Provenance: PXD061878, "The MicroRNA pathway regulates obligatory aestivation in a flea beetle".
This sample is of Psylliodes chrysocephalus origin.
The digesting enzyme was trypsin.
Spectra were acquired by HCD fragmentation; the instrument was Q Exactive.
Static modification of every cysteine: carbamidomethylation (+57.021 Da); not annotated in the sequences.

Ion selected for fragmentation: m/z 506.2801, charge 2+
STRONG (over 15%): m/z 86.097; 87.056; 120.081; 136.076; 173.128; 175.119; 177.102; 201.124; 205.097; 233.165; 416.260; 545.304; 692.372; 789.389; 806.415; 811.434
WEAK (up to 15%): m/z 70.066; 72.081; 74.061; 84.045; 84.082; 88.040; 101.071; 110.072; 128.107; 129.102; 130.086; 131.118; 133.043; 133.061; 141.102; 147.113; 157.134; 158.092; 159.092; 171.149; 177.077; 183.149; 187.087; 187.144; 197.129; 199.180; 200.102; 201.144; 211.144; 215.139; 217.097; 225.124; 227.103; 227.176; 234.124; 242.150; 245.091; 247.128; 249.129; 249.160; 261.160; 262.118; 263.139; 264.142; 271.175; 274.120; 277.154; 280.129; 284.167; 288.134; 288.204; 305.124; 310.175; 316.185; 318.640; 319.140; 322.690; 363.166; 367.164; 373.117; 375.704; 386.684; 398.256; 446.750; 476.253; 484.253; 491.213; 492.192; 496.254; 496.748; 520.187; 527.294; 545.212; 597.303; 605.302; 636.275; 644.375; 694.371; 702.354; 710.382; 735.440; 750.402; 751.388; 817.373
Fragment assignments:
y1+	147.113
y2+	310.175
y3+	496.254
y4+	597.303
y5+	710.382
y6+	811.434
b2+	201.124
y1-H2O+	129.102
y1-NH3+	130.086
y5-H2O+	692.372
y7-H2O++	446.750
a1+	74.061
a2+	173.128
internal-TIT	316.185
imm. V	72.081
imm. K-NH3	84.082
imm. L/I	86.097
imm. Y	136.076
imm. W	159.092
Proposed peptide: TVTITWYK, probability 0.99
Chemical formula: C49H74N10O13
Calculated mass: 1010.5437 Da
Precursor mass error: +1.9 ppm
Explained intensity: 34%
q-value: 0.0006
Residues the ladder does not order: T1-V2
Apparently also in the isolation window: GFNFEQIR, 2+, precursor 505.76. Ions: y1+ 175.119, b2+ 205.097, y2+ 288.204, b3+ 319.140, y3+ 416.260, y4+ 545.304, y6+ 806.415